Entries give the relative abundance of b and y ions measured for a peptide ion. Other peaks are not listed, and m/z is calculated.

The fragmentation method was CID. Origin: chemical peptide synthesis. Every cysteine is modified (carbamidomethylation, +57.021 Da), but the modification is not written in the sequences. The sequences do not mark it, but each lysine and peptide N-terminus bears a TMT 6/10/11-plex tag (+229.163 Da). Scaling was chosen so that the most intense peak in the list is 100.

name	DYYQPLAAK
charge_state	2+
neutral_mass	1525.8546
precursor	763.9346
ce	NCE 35
(345.197 18) (b1);
(376.276 15) (y1);
(447.313 19) (y2);
(508.260 18) (b2);
(518.350 17) (y3);
(631.434 5) (y4);
(671.324 31) (b3);
(728.487 100) (y5);
(799.382 77) (b4);
(856.545 13) (y6);
(896.435 3) (b5);
(1009.519 13) (b6);
(1019.609 17) (y7);
(1080.556 16) (b7);
(1151.593 11) (b8);
(1182.672 15) (y8)

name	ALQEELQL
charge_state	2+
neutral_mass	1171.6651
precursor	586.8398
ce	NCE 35
(260.160 23) (y2);
(373.245 6) (y3);
(414.291 3) (b2);
(542.350 10) (b3);
(671.393 10) (b4);
(800.435 100) (b5);
(913.519 64) (b6);
(1041.578 3) (b7)

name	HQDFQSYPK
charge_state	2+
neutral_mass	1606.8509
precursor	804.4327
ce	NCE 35
(367.229 15) (b1);
(376.276 13) (y1);
(473.328 88) (y2);
(495.288 13) (b2);
(610.315 100) (b3);
(616.799 1) (b8 2+);
(621.322 1) (y8 2+);
(636.392 15) (y3);
(723.424 23) (y4);
(757.383 15) (b4);
(851.482 7) (y5);
(885.442 22) (b5);
(972.474 12) (b6);
(998.551 83) (y6);
(1113.578 18) (y7);
(1135.537 35) (b7);
(1232.590 3) (b8);
(1241.636 20) (y8)

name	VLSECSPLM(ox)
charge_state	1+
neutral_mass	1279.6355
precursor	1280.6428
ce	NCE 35
(376.190 2) (y3);
(442.323 9) (b2);
(529.355 9) (b3);
(623.253 1) (y5);
(658.397 26) (b4);
(818.428 41) (b5);
(839.327 3) (y7);
(905.460 100) (b6);
(952.411 6) (y8);
(1002.513 5) (b7);
(1115.597 81) (b8)

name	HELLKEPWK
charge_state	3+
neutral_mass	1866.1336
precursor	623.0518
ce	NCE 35
(188.642 2) (y1 2+);
(330.208 2) (y3 2+);
(367.229 9) (b1);
(376.276 16) (y1);
(496.272 14) (b2);
(540.352 28) (b5 2+);
(562.355 7) (y2);
(573.358 20) (y5 2+);
(604.874 100) (b6 2+);
(609.356 14) (b3);
(629.900 6) (y6 2+);
(653.400 4) (b7 2+);
(659.408 63) (y3);
(686.442 33) (y7 2+);
(722.440 8) (b4);
(746.440 7) (b8 2+);
(750.963 35) (y8 2+);
(788.450 9) (y4);
(1079.698 2) (b5);
(1145.708 1) (y5);
(1208.740 2) (b6)

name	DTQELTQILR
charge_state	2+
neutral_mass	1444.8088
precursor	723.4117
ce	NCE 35
(288.203 6) (y2);
(315.700 6) (y5 2+);
(345.197 48) (b1);
(401.287 6) (y3);
(446.245 16) (b2);
(529.346 11) (y4);
(574.303 32) (b3);
(630.393 21) (y5);
(703.346 96) (b4);
(743.477 70) (y6);
(816.430 56) (b5);
(872.520 27) (y7);
(917.478 26) (b6);
(1000.579 30) (y8);
(1045.536 60) (b7);
(1101.626 100) (y9);
(1158.620 39) (b8);
(1271.704 50) (b9)

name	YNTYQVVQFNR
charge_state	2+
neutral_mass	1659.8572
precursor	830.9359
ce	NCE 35
(289.162 3) (y2);
(393.234 32) (b1);
(436.230 13) (y3);
(507.276 37) (b2);
(564.289 37) (y4);
(608.324 39) (b3);
(663.357 39) (y5);
(762.426 34) (y6);
(771.387 45) (b4);
(890.484 39) (y7);
(899.446 100) (b5);
(998.514 99) (b6);
(1053.548 60) (y8);
(1097.583 81) (b7);
(1154.595 43) (y9);
(1225.641 43) (b8);
(1268.638 82) (y10);
(1372.710 13) (b9);
(1486.753 25) (b10)